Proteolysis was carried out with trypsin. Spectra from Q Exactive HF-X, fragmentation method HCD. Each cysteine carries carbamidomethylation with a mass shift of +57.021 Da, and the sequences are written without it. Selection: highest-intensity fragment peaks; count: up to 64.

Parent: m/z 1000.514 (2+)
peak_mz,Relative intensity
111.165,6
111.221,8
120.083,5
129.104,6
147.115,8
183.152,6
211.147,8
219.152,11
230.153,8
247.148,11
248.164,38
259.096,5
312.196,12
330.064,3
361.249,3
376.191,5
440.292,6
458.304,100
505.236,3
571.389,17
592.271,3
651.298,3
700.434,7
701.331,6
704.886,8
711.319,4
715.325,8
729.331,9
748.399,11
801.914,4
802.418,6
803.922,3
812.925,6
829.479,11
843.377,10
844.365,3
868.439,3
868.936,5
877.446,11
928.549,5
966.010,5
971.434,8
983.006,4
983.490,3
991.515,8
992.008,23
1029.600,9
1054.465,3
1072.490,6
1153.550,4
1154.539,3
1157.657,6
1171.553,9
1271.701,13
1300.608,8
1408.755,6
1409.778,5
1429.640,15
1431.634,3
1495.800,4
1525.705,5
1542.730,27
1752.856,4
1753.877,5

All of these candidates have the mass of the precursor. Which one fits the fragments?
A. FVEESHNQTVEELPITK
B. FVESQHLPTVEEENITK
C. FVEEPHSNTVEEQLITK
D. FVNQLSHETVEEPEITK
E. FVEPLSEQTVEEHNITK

The answer is A, FVEESHNQTVEELPITK. Matched b and y ions by option: 31 for A, 10 for B, 12 for C, 7 for D and 10 for E.

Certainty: secure, 99%
Annotated peaks: 120.083: imm(F), 129.104: y1-H2O, 147.115: y1, 183.152: internal-LP-CO, 211.147: internal-LP, 219.152: a2, 230.153: y2-H2O, 247.148: b2, 248.164: y2, 259.096: internal-EE, 312.196: internal-PIT, 361.249: y3, 376.191: b3, 440.292: y4-H2O, 458.304: y4, 505.236: b4, 571.389: y5, 592.271: b5, 700.434: y6, 701.331: a6, 704.886: y12 2+, 711.319: b6-H2O, 715.325: b12 2+, 729.331: b6, 748.399: y13 2+, 803.922: y14-H2O 2+, 812.925: y14 2+, 829.479: y7, 843.377: b7, 868.439: y15-H2O 2+, 868.936: y15-NH3 2+, 877.446: y15 2+, 928.549: y8, 971.434: b8, 991.515: precursor-H2O 2+, 992.008: precursor-NH3 2+, 1029.600: y9, 1054.465: b9-H2O, 1072.490: b9, 1153.550: b10-H2O, 1157.657: y10, 1171.553: b10, 1271.701: y11, 1300.608: b11, 1408.755: y12, 1429.640: b12, 1495.800: y13, 1525.705: b13-NH3, 1542.730: b13, 1752.856: b15, 1753.877: y15